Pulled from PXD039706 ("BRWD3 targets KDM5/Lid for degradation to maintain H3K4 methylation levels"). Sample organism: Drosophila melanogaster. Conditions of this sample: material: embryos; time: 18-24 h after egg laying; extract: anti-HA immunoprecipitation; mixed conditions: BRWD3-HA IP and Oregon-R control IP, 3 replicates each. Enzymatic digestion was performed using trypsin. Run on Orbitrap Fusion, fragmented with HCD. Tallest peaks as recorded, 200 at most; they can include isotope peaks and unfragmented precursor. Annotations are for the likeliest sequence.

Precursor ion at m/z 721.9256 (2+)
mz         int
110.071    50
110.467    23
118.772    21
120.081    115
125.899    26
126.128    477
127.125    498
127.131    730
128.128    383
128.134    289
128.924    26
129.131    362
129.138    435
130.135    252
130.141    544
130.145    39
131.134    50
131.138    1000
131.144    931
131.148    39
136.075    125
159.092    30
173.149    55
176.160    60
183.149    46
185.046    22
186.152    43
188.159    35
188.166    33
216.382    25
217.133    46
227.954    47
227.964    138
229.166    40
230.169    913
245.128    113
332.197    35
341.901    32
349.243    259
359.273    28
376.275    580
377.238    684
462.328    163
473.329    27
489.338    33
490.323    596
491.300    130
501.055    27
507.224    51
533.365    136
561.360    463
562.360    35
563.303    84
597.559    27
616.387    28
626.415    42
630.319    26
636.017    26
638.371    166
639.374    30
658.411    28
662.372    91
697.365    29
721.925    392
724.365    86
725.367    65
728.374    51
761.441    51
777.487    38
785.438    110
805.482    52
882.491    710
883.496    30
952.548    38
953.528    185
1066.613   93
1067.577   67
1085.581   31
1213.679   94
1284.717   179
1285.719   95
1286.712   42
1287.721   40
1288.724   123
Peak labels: 120.081 = Imm-F; 126.128 = tag reporter; 127.125 = tag reporter; 127.131 = tag reporter; 128.128 = tag reporter; 128.134 = tag reporter; 129.131 = tag reporter; 129.138 = tag reporter; 130.135 = tag reporter; 130.141 = tag reporter; 130.145 = tag reporter; 131.134 = tag reporter; 131.138 = tag reporter; 131.144 = tag reporter; 131.148 = tag reporter; 217.133 = int PF-CO; 230.169 = cleaved tag; 245.128 = int PF; 349.243 = a1+; 376.275 = y1+; 377.238 = b1+; 462.328 = a2+; 490.323 = b2+; 491.300 = y2+; 507.224 = int PFFD; 533.365 = a3+; 561.360 = b3+; 562.360 = b3+ iso1; 638.371 = y3+; 639.374 = y3+ iso1; 658.411 = b4+; 721.925 = prec++; 777.487 = a5+; 785.438 = y4+; 805.482 = b5+; 882.491 = y5+; 883.496 = y5+ iso1; 952.548 = b6+; 953.528 = y6+; 1066.613 = y7+; 1067.577 = b7+
Proposed peptides:
- (tmt)-FLAPFFDK(tmt) (high)
Modified residues: a TMT 6/10/11-plex tag on the N-terminus and a TMT 6/10/11-plex tag on K8; Elemental formula: C67[13C]8H109N11[15N]2O15; Theoretical neutral mass: 1441.8375 Da; Mass error: -0.6 ppm; Matched intensity: 85%; Observed mass: 1441.837 Da